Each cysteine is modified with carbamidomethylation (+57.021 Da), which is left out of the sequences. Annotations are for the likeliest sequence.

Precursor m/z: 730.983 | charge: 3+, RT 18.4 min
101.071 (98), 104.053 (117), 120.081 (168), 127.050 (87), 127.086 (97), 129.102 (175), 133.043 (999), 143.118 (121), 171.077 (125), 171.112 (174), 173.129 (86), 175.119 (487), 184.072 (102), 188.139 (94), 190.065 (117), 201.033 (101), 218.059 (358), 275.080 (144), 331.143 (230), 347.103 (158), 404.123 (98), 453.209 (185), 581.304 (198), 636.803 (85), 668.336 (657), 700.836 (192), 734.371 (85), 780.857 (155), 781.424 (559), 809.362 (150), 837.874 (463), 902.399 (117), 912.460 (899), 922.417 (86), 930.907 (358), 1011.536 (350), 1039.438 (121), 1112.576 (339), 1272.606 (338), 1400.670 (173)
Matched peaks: imm. M at 104.053 | imm. C(cam) at 133.043 | a2 at 143.118 | b2 at 171.112 | y1 at 175.119 | internal GC-CO at 190.065 | internal GC at 218.059 | internal GCG at 275.080 | b3 at 331.143 | internal CGE at 347.103 | internal GCGE at 404.123 | y3 at 453.209 | y4 at 581.304 | y10++ at 636.803 | y5 at 668.336 | y12++ at 700.836 | y13++ at 780.857 | y6 at 781.424 | y14++ at 809.362 | y15++ at 837.874 | y16++ at 902.399 | y7 at 912.460 | y17++ at 930.907 | y8 at 1011.536 | y19++ at 1039.438 | y9 at 1112.576 | y10 at 1272.606 | y12 at 1400.670
Leading candidate: LGCGEGGCGACTVMLSKYDR [99%]
Modifications: only the fixed ones
Calculated monoisotopic mass: 2189.9326 Da
Share of listed intensity explained: 86%
Backbone bonds with an ion: 17 of 19
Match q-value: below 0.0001

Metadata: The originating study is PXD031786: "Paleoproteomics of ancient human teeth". Source organism: Homo sapiens. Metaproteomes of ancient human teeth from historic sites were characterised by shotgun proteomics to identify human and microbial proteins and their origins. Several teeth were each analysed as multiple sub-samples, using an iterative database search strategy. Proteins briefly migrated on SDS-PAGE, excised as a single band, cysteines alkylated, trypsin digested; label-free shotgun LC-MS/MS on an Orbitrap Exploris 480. Sample details: material: ancient tooth. Enzyme: trypsin. The data come from Orbitrap Exploris 480.